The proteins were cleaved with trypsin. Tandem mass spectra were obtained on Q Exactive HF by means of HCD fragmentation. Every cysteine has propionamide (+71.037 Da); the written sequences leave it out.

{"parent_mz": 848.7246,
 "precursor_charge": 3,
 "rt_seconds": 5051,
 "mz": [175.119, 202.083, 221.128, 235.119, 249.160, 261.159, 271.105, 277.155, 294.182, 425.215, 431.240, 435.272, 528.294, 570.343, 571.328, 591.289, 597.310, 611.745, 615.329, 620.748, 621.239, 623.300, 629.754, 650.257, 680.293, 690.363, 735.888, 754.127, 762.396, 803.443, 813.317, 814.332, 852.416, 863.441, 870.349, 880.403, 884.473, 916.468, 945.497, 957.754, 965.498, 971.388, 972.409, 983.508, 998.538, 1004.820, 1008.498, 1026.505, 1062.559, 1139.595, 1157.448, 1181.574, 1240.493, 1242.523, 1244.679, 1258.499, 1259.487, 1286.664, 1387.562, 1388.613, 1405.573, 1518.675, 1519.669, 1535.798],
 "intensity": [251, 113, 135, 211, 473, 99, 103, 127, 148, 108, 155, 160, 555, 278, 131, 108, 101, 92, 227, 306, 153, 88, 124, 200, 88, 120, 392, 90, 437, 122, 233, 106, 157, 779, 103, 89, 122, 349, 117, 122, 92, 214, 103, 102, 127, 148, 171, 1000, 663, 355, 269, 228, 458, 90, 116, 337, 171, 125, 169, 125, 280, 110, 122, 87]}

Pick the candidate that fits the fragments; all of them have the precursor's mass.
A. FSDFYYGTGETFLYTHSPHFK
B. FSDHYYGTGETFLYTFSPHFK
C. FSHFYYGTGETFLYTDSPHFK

(B)
The b and y ions that match come to 4 for A, 17 for B and 4 for C.

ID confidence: very high
What each peak is: int. PH 235.119, int. FL 261.159, y2-NH3+ 277.155, y2+ 294.182, y3+ 431.240, y4+ 528.294, y5-H2O+ 597.310, y5+ 615.329, b11-H2O++ 620.748, b11++ 629.754, b5+ 650.257, y6+ 762.396, b6+ 813.317, y7+ 863.441, b7+ 870.349, b8+ 971.388, y8-H2O+ 1008.498, y8+ 1026.505, y9+ 1139.595, b10+ 1157.448, b11-H2O+ 1240.493, b11+ 1258.499, y10+ 1286.664, b12-H2O+ 1387.562, b12+ 1405.573